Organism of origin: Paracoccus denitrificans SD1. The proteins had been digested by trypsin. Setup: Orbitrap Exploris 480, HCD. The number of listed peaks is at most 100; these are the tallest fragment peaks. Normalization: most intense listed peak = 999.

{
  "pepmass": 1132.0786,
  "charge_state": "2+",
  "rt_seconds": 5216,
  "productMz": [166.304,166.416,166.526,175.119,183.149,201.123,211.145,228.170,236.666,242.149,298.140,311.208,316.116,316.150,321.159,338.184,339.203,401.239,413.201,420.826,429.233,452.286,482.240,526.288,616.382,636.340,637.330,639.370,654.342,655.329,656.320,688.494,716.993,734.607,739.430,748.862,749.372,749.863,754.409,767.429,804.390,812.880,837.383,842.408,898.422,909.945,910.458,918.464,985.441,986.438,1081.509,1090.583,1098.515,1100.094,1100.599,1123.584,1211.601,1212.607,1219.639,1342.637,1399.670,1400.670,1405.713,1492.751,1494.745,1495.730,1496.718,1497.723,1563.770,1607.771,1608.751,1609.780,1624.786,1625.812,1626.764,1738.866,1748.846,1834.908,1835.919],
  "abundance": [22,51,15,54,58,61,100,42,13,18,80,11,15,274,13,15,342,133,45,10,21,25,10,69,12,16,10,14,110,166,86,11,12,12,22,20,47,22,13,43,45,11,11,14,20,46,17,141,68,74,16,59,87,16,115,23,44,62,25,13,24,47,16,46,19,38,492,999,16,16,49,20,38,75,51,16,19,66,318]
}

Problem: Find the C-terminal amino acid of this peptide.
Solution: Arginine, written R.

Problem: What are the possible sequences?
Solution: ISDIPLQPGMILSNEPGYYR
Conf.: 0.99

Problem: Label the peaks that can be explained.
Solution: 175.12 (y1 +R) | 338.18 (y2 +Y) | 655.33 (y5 +PGY) | 898.42 (y7 +NE) | 985.44 (y8 +S) | 1098.52 (y9 +L) | 1211.60 (y10 +I) | 1342.64 (y11 +M) | 1399.67 (y12 +G) | 1496.72 (y13 +P) | 748.86 (y13++) | 1624.79 (y14 +Q) | 812.88 (y14++) | 1834.91 (y16 +PL) | 201.12 (b2 +IS) | 316.15 (b3 +D) | 429.23 (b4 +I) | 526.29 (b5 +P) | 639.37 (b6 +L) | 767.43 (b7 +Q) | 321.16 (y2-NH3) | 1081.51 (y9-NH3) | 1607.77 (y14-NH3) | 804.39 (y14-NH3++) | 298.14 (b3-H2O) | 401.24 (a4) | 739.43 (a7) | 339.20 (internal-PLQ) | 413.20 (internal-SDIP) | 452.29 (internal-IPLQ) | 986.44 (y8 isotope) | 1212.61 (y10 isotope)
Likely co-fragmented peptide: ITSLTGQASWEPVYDLSLQR, 2+, precursor 1132.59. Ions: 1090.58 (y9) | 1405.71 (y11) | 1492.75 (y12) | 1563.77 (y13)